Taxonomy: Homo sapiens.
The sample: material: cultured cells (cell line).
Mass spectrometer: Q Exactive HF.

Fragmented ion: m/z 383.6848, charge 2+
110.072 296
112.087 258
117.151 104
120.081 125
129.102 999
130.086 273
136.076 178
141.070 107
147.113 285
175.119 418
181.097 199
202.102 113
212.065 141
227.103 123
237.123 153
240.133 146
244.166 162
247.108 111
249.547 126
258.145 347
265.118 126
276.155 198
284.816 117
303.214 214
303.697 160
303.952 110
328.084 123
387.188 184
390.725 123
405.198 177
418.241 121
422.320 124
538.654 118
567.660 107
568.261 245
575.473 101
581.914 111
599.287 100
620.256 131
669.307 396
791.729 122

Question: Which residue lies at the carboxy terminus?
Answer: It is lysine (K).

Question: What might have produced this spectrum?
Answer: PGAT(ph)GRK
Estimated probability: 99%
Alternatives: nothing close

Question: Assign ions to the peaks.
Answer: 147.11 is y1; 303.21 is y2; 669.31 is y6; 620.26 is b6; 129.10 is y1-H2O; 130.09 is y1-NH3; 112.09 is imm R-NH3

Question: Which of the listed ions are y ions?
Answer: y1, y2 and y6.